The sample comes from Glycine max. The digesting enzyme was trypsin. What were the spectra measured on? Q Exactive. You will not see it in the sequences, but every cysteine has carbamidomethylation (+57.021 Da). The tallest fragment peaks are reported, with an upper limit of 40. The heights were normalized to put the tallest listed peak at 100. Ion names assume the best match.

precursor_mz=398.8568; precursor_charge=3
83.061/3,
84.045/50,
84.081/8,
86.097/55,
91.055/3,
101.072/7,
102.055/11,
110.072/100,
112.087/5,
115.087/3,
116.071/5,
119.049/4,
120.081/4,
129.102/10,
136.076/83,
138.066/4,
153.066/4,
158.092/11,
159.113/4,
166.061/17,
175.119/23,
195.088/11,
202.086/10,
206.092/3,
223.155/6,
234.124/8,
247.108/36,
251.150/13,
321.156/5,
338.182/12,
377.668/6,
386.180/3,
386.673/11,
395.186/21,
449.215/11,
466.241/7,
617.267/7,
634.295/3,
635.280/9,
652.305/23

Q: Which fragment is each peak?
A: 175.119 y1 +R; 338.182 y2 +Y; 466.241 y3 +Q; 652.305 y5 +GE; 395.186 y6++ +H; 158.092 y1-NH3; 321.156 y2-NH3; 449.215 y3-NH3; 634.295 y5-H2O; 635.280 y5-NH3; 386.180 y6-H2O++; 386.673 y6-NH3++; 102.055 a1; 195.088 internal HG; 223.155 internal IH-CO; 251.150 internal IH; 84.045 immonium E-H2O; 86.097 immonium L/I; 101.072 immonium Q; 110.072 immonium H; 112.087 immonium R-NH3; 136.076 immonium Y

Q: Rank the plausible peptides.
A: EYIHGEQYR - 99%

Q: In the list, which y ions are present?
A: y1, y2, y3, y5 and y6.

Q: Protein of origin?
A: Stem 31 kDa glycoprotein (VSP25, P10742), residues 67 to 75; it is shared, with other genes numbering 2.